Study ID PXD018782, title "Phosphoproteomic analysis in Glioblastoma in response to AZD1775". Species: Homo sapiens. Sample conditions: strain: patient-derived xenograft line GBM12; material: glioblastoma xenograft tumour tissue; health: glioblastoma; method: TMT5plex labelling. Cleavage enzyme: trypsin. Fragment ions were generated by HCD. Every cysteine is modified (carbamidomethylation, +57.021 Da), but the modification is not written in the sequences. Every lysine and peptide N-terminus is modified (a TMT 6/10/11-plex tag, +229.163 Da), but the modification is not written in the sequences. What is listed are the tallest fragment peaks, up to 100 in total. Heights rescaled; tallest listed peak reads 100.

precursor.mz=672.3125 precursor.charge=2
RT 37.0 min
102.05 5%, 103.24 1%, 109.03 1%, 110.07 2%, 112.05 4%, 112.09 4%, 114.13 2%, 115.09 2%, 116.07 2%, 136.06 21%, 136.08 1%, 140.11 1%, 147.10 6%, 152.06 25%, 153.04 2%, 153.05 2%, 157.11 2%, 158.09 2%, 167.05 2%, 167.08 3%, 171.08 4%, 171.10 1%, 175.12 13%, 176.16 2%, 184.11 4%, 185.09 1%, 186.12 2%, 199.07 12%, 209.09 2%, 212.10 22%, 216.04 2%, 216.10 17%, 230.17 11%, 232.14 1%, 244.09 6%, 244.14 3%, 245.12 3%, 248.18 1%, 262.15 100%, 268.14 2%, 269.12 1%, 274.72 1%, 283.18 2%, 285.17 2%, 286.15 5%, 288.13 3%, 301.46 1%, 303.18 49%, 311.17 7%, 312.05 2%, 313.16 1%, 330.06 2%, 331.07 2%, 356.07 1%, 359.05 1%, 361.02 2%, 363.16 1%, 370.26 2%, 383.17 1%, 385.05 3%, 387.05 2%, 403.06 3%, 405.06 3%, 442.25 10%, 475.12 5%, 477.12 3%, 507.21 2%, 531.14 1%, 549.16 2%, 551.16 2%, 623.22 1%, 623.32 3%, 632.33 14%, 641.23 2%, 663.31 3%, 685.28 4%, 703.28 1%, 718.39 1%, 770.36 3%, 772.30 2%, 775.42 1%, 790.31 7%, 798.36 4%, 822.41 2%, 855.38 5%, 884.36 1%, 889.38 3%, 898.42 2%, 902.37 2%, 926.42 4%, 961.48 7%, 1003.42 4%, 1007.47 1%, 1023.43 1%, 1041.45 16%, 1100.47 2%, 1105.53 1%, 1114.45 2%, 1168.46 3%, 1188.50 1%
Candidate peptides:
1. PDY[+79.9663]LGADQR: 99%
Precursor error: -1.3 ppm; Explained intensity: 30%; Cleavages seen: 7 of 8; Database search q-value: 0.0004; Protein's organism: Homo sapiens; Neutral mass: 1342.610 Da
Assignments: 175.12: y1, 303.18: y2, 245.12: y4^2, 902.37: y7, 442.25: b2, 685.28: b3, 798.36: b4, 855.38: b5, 926.42: b6, 1041.45: b7, 157.11: y1-H2O, 158.09: y1-NH3, 285.17: y2-H2O, 286.15: y2-NH3, 884.36: y7-H2O, 1023.43: b7-H2O, 770.36: a4, 898.42: a6, 623.32: parent-H3PO4^2, 663.31: parent-H2O^2, 244.09: internal GAD, 112.09: imm(R-NH3), 136.08: imm(Y), 216.04: imm(Y(ph)), 230.17: tag ion